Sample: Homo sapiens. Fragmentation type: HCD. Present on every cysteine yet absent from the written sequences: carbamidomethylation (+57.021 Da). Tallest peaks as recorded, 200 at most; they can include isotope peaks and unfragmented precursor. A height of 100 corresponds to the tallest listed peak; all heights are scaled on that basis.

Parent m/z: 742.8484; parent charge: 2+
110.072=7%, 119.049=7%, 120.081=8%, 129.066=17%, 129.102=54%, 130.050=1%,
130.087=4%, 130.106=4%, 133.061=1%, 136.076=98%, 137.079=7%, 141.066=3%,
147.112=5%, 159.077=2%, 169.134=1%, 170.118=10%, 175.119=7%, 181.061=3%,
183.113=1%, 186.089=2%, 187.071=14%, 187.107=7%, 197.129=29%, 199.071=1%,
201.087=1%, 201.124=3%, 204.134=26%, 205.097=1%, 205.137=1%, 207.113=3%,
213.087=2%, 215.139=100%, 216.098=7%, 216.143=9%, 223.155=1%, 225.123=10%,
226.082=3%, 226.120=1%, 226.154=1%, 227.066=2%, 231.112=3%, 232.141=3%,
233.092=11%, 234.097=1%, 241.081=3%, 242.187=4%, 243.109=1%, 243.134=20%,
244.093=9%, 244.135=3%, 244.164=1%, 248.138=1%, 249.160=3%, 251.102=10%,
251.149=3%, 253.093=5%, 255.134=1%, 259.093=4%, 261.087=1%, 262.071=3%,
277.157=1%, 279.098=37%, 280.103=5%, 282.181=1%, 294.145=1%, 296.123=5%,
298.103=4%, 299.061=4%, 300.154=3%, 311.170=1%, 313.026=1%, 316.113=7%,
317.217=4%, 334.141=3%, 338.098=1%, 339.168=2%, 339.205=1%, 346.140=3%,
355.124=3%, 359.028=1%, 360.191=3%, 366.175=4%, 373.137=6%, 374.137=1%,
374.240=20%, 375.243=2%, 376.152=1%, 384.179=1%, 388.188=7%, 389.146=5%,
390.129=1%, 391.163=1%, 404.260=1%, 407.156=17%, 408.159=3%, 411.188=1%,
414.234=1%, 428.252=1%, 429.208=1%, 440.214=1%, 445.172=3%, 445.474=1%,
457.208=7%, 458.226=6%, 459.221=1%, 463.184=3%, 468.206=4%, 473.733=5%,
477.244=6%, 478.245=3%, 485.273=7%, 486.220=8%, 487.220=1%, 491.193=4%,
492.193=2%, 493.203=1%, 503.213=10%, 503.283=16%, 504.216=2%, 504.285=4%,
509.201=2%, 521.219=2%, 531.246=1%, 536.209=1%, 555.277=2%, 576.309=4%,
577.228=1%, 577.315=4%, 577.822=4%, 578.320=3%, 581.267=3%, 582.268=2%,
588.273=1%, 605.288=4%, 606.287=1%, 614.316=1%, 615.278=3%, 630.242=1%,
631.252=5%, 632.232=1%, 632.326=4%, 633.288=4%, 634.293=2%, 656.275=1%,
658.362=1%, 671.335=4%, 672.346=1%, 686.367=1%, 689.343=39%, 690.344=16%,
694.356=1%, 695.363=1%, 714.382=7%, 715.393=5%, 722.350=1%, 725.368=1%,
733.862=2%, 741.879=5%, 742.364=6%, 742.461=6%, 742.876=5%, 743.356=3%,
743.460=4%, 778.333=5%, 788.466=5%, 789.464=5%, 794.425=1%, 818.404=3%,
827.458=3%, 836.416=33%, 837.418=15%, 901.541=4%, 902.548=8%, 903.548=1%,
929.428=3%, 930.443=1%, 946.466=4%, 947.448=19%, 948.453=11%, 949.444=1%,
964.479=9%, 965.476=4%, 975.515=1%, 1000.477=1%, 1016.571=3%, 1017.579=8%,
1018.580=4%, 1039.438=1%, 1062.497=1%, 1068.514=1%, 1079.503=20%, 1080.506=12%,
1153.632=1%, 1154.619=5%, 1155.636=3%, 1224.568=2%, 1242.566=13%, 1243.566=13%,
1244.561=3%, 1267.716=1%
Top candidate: EIYDQFGEEGLKG
Estimated confidence: 99%
Could also be: none
Modifications: none
Molecular formula: C66H97N15O24
Theoretical neutral mass: 1483.6831 Da
Mass error: -0.6 ppm
Cleavages seen: 10 of 12
Precursor neutral mass: 1483.682 Da
Stretches of unproven order: E1-I2, K12-G13
Identified fragments:
* 120.081 = immonium F
* 136.076 = immonium Y
* 137.079 = immonium Y M+1
* 159.077 = int GE-CO
* 187.071 = int GE
* 187.107 = y2-NH3
* 204.134 = y2
* 205.097 = int FG
* 205.137 = y2 M+1
* 215.139 = a2
* 216.098 = int DQ-CO
* 216.143 = a2 M+1
* 225.123 = b2-H2O
* 241.081 = int EE-H2O
* 242.187 = int LK
* 243.134 = b2
* 244.093 = int DQ
* 244.135 = b2 M+1
* 249.160 = int IY-CO
* 251.102 = int YD-CO
* 259.093 = int EE
* 277.157 = int IY
* 279.098 = int YD
* 280.103 = int YD M+1
* 298.103 = int GEE-H2O
* 300.154 = int EGL
* 316.113 = int GEE
* 317.217 = y3
* 334.141 = int FGE
* 373.137 = int GEEG
* 374.137 = int GEEG M+1
* 374.240 = y4
* 375.243 = y4 M+1
* 388.188 = b3-H2O
* 391.163 = int DQF
* 407.156 = int YDQ
* 408.159 = int YDQ M+1
* 428.252 = int EGLK
* 463.184 = int FGEE
* 473.733 = y9-H2O^2
* 485.273 = y5-H2O
* 503.213 = b4-H2O
* 503.283 = y5
* 504.216 = b4-H2O M+1
* 504.285 = y5 M+1
* 521.219 = b4
* 531.246 = y10-H2O^2
* 614.316 = y6-H2O
* 632.326 = y6
* 671.335 = y7-H2O
* 689.343 = y7
* 690.344 = y7 M+1
* 818.404 = y8-H2O
* 836.416 = y8
* 837.418 = y8 M+1
* 946.466 = y9-H2O
* 947.448 = y9-NH3
* 948.453 = y9-NH3 M+1
* 964.479 = y9
* 965.476 = y9 M+1
* 1079.503 = y10
* 1080.506 = y10 M+1
* 1242.566 = y11
* 1243.566 = y11 M+1
* 1244.561 = y11 M+2